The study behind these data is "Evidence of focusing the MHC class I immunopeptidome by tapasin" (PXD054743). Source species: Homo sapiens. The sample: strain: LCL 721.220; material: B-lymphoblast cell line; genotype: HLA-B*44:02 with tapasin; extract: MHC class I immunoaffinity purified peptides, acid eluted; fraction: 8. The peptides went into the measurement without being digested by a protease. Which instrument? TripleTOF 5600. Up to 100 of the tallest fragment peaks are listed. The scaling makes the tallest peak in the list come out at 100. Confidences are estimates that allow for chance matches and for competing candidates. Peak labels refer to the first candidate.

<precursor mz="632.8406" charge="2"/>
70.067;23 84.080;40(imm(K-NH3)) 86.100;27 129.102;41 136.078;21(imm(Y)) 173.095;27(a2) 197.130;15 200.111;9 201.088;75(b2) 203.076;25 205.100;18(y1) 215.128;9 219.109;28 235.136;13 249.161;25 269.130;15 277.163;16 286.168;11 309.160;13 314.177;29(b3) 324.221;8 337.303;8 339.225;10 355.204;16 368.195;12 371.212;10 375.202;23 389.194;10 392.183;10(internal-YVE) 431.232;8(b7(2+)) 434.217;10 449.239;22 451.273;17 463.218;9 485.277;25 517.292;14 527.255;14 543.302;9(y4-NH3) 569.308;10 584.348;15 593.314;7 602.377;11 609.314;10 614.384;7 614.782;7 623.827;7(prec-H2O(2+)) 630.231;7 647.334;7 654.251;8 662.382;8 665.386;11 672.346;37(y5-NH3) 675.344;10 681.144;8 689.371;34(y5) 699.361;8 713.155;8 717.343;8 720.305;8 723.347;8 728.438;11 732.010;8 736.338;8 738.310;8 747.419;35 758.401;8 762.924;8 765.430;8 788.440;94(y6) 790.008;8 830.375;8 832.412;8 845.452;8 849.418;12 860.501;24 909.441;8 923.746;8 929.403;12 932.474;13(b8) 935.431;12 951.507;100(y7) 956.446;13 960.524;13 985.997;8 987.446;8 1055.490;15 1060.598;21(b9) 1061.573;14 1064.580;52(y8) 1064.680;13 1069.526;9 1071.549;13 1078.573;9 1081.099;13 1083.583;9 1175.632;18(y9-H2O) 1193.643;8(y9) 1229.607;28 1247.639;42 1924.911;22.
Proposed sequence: AELYVERAKW [high, 99%]
Monoisotopic mass: 1263.6612 Da
Mass error: +4.3 ppm
Explained intensity: 37%
Bond coverage: 8 of 9
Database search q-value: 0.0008
Protein's organism: Homo sapiens
Observed mass: 1263.667 Da